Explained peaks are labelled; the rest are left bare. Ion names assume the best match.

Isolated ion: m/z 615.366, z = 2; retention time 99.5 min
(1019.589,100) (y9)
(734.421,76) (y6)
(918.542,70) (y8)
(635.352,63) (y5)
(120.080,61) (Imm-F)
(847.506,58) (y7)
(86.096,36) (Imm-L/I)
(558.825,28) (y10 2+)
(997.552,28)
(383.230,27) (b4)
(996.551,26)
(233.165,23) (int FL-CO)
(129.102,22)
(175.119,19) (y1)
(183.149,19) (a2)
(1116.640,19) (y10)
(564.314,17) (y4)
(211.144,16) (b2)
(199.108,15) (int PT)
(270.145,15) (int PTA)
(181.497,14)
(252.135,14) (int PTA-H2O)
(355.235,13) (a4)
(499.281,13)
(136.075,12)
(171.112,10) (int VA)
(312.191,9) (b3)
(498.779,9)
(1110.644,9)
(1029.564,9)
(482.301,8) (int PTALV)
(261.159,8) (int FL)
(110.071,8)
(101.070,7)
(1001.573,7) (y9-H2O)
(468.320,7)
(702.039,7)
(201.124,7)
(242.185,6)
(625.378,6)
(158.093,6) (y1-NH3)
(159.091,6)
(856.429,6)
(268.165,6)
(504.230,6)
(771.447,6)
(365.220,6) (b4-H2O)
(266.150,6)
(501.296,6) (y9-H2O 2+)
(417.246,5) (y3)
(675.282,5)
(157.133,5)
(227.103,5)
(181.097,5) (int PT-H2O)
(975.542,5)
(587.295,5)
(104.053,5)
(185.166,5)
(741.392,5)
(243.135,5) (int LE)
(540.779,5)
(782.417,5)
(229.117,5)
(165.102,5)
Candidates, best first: {"LPTALVAFLER": "99%"}
Modifications: none
Elemental formula: C58H96N14O15
Share of listed intensity explained: 73%
Backbone bonds with an ion: 9 of 10
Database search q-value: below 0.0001
Protein: RRM domain-containing protein (TGME49_208350, A0A125YXM8)
Species: Toxoplasma gondii

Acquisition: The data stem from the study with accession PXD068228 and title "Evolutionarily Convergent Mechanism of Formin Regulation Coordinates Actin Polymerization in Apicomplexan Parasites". The analysed material came from Toxoplasma gondii ME49. Sample details: strain: ME49; extract: in-gel tryptic digest. Proteins were subjected to digestion with trypsin. Acquired on Orbitrap Eclipse.